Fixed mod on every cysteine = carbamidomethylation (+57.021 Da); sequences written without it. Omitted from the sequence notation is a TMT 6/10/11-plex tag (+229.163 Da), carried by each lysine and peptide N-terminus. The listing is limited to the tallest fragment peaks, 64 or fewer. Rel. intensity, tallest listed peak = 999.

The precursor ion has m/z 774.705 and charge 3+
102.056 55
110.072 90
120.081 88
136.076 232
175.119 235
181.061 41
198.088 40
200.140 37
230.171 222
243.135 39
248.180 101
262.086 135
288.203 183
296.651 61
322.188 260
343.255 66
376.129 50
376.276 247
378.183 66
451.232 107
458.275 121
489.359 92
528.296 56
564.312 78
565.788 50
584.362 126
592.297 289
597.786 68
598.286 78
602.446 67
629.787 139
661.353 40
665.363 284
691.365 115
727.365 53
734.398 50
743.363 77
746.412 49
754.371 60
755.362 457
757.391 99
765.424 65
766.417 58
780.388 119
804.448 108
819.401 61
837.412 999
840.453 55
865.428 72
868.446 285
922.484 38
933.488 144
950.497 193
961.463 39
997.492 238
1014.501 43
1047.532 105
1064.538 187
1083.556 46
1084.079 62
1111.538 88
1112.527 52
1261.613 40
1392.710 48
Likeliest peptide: M[Oxidation]SQYLENM[Oxidation]NIGDTIEFR (confidence 99%)
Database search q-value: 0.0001; Protein match: NADH-cytochrome b5 reductase 3 (Cyb5r3, P20070); Organism: Rattus norvegicus; Neutral mass: 2321.093 Da
Assignments: imm E 102.06; imm F 120.08; imm Y 136.08; y1 175.12; cleaved tag 230.17; int. LE 243.14; int. NM[Oxidation] 262.09; y2 322.19; int. NM[Oxidation]N 376.13; y3 451.23; b3-CH4SO 528.30; y4 564.31; b3 592.30; y5 665.36; b4-CH4SO 691.37; a4 727.37; b4 755.36; y6 780.39; b5-CH4SO 804.45; y7-H2O 819.40; y7 837.41; a5 840.45; b5 868.45; b6-CH4SO 933.49; y8 950.50; b6 997.49; b7-CH4SO 1047.53; y9 1064.54; b7 1111.54; y11-CH4SO 1261.61

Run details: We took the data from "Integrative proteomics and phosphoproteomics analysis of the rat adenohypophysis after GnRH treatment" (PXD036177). Sample origin: Rattus norvegicus. The proteins had been digested by trypsin. Instrument = Q Exactive HF; fragmentation = HCD.